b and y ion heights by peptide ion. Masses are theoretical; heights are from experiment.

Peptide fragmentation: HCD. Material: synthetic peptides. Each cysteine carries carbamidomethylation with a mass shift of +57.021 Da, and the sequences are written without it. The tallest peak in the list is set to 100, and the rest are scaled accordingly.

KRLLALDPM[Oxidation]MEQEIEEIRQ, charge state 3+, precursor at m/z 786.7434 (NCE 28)
147.076:39 [y1]
303.178:16 [y2]
405.763:7 [b7²⁺]
416.262:17 [y3]
454.290:3 [b8²⁺]
511.371:3 [b4]
522.770:2 [y8²⁺]
527.807:19 [b9²⁺]
545.304:14 [y4]
582.409:4 [b5]
593.328:12 [b10²⁺]
657.849:23 [b11²⁺]
674.347:35 [y5]
695.493:10 [b6]
721.878:17 [b12²⁺]
774.855:66 [y12²⁺]
786.400:86 [b13²⁺]
787.431:88 [y6]
810.520:100 [b7]
842.942:11 [b14²⁺]
907.463:3 [b15²⁺]
916.473:24 [y7]
971.984:8 [b16²⁺]
1028.526:5 [b17²⁺]
1044.532:28 [y8]
1054.608:6 [b9]
1106.577:2 [b18²⁺]
1173.575:11 [y9]
1185.648:2 [b10]
1304.615:7 [y10]
1314.691:3 [b11]

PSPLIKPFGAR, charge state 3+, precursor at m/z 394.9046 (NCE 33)
175.119:11 [y1]
185.092:23 [b2]
274.153:13 [y5²⁺]
282.145:2 [b3]
303.178:12 [y3]
338.200:9 [y6²⁺]
367.234:5 [b7²⁺]
394.742:2 [y7²⁺]
395.229:10 [b4]
450.246:20 [y4]
451.285:5 [y8²⁺]
499.811:11 [y9²⁺]
543.327:4 [y10²⁺]
547.299:100 [y5]
675.394:33 [y6]
788.478:28 [y7]
901.562:9 [y8]

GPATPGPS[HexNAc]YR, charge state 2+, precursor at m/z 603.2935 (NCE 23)
155.081:6 [b2]
226.119:11 [b3]
327.166:56 [b4]
440.214:19 [y6²⁺]
481.241:1 [b6]
490.738:10 [y7²⁺]
574.783:2 [y9²⁺]
725.346:2 [y4]
782.368:5 [y5]
879.421:100 [y6]
980.468:7 [y7]
1051.505:4 [y8]

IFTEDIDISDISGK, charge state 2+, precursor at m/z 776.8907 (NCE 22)
147.113:2 [y1]
204.134:6 [y2]
261.160:58 [b2]
291.166:20 [y3]
362.207:17 [b3]
404.250:6 [y4]
491.250:7 [b4]
519.277:8 [y5]
606.309:40 [y6]
646.814:34 [y12²⁺]
719.393:23 [y7]
720.349:23 [y13²⁺]
834.420:68 [y8]
947.504:29 [y9]
1034.504:2 [b9]
1062.531:37 [y10]
1149.531:4 [b10]
1191.574:30 [y11]
1262.615:5 [b11]
1292.622:100 [y12]
1349.647:2 [b12]
1439.690:8 [y13]

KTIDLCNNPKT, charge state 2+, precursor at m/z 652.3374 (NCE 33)
120.066:7 [y1]
230.150:52 [b2]
248.160:33 [y2]
343.234:30 [b3]
345.213:96 [y3]
458.261:44 [b4]
459.256:30 [y4]
480.234:11 [b8²⁺]
528.761:7 [b9²⁺]
571.345:33 [b5]
573.299:22 [y5]
592.808:11 [b10²⁺]
731.376:19 [b6]
733.330:56 [y6]
845.419:22 [b7]
846.414:85 [y7]
959.461:85 [b8]
961.441:93 [y8]
1056.514:11 [b9]
1074.525:100 [y9]
1175.573:89 [y10]

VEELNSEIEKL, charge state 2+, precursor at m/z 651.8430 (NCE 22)
132.102:4 [y1]
229.118:100 [b2]
260.197:35 [y2]
358.161:46 [b3]
389.239:23 [y3]
471.245:19 [b4]
502.324:14 [y4]
537.787:14 [y9²⁺]
585.288:11 [b5]
586.296:18 [b10²⁺]
602.309:15 [y10²⁺]
631.366:7 [y5]
672.320:4 [b6]
718.398:23 [y6]
801.362:8 [b7]
832.441:46 [y7]
914.447:10 [b8]
945.525:33 [y8]
1043.489:19 [b9]
1074.568:84 [y9]
1171.584:3 [b10]
1203.610:12 [y10]